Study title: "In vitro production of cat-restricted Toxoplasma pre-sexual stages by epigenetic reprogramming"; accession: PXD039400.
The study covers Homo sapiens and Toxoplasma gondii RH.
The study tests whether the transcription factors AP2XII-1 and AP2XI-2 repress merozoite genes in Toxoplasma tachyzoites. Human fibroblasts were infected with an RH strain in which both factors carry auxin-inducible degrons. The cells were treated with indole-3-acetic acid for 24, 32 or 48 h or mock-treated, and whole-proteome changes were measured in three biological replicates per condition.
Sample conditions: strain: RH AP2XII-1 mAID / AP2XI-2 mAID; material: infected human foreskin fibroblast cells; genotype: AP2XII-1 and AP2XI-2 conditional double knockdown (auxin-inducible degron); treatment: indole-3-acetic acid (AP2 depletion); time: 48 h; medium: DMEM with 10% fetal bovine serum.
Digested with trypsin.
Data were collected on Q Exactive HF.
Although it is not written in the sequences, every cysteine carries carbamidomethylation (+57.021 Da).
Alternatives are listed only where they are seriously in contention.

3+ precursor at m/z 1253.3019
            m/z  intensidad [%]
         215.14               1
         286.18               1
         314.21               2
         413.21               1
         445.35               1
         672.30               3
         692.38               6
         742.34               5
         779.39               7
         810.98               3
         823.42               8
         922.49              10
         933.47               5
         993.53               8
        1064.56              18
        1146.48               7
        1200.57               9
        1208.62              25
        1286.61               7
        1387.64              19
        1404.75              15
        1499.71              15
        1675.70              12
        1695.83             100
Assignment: TALVTEAHVAAGSPVTDSGNALPVLTSFCQAAQQAFK (strong)
Chemical formula: C164H261N45O54S; Calculated monoisotopic mass: 3756.8781 Da; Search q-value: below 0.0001; From protein: Putative GCN1 (BN1205_024090, A0A0F7UX84); Species: Toxoplasma gondii
Interpreted peaks: {"692.38": "y6", "1499.71": "y13", "1695.83": "y15", "286.18": "b3", "823.42": "b8", "922.49": "b9", "993.53": "b10", "1064.56": "b11", "1208.62": "b13", "1404.75": "b15", "215.14": "internal LT"}